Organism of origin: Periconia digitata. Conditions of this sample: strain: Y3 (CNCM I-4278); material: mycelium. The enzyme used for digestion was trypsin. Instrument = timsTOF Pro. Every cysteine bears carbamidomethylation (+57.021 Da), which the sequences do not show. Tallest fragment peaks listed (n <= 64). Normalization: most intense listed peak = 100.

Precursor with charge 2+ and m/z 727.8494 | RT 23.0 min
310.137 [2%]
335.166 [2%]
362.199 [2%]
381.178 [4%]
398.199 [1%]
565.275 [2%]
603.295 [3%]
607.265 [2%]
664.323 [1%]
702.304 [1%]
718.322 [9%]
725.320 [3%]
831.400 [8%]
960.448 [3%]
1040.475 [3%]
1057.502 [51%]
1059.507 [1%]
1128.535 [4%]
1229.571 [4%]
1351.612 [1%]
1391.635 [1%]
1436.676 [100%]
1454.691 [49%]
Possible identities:
* QPTAPELDNQWR 99%
Calculated mass: 1453.6950 Da; Share of listed intensity explained: 56%; Cleavages seen: 7 of 11; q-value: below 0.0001; Organism: Periconia digitata
Matched peaks:
310.137: b3-NH3
381.178: b4-NH3
398.199: b4
603.295: y4
607.265: b6-NH3
718.322: y5
831.400: y6
960.448: y7
1040.475: y8-NH3
1057.502: y8
1128.535: y9
1229.571: y10
1454.691: precursor